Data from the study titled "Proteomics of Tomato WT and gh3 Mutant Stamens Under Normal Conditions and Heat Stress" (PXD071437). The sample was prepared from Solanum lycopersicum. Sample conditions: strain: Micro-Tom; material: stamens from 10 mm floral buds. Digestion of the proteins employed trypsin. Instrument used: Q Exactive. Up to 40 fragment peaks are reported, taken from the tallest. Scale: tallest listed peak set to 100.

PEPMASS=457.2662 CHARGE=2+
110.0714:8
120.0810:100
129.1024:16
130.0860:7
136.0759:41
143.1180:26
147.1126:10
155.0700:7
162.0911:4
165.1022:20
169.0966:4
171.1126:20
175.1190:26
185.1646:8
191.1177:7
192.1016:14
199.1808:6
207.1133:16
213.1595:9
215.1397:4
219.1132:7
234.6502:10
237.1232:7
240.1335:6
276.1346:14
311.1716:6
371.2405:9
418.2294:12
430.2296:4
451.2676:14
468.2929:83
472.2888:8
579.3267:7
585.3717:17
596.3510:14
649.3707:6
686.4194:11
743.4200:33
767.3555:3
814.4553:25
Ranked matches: {"VAFQPPVR": "99%"}
Formula: C43H68N12O10; Theoretical neutral mass: 912.5181 Da; Mass error: -0.3 ppm; Explained intensity: 61%; Bonds covered: 6 of 7; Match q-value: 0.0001; From protein: SPX domain-containing protein (A0A3Q7IPT1); Protein's organism: Solanum lycopersicum; Precursor neutral mass: 912.518 Da
Peak labels: immonium F (120.0810) | a(2) (143.1180) | b(2) (171.1126) | y(1) (175.1190) | internal AF-CO (191.1177) | internal AF (219.1132) | y(4) 2+ (234.6502) | internal FQ (276.1346) | y(3) (371.2405) | y(4)-NH3 (451.2676) | y(4) (468.2929) | y(5)-NH3 (579.3267) | y(5) (596.3510) | y(6) (743.4200) | y(7) (814.4553)